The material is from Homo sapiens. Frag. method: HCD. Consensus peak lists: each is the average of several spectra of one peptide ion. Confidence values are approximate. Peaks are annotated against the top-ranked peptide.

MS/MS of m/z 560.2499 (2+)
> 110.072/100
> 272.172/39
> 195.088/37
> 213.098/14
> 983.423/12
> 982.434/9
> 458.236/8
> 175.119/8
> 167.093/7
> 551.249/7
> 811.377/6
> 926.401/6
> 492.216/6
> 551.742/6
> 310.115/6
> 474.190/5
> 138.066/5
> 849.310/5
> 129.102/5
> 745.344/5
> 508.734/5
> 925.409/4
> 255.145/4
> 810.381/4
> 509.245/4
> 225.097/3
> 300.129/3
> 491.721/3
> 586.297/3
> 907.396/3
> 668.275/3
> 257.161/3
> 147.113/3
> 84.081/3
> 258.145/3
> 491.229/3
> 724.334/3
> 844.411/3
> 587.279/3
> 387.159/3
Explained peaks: 213.098 is y2+ +HG; 300.129 is y3+ +S; 387.159 is y4+ +S; 474.190 is y5+ +S; 668.275 is y7+ +GH; 925.409 is y10+ +SGL; 982.434 is y11+ +G; 491.721 is y11++; 195.088 is b2+ +HG; 509.245 is b6+; 907.396 is b10+; 491.229 is b6-H2O+; 167.093 is a2+; 551.249 is p-H2O++; 551.742 is p-NH3++; 225.097 is internal HS; 258.145 is internal SGL; 110.072 is imm H
Rank 1: HGSGLGHSSSHG (almost certain, 99%)
Matched intensity: 60%; Backbone bonds with an ion: 8 of 11; Protein match: Hornerin (HRNR, Q86YZ3)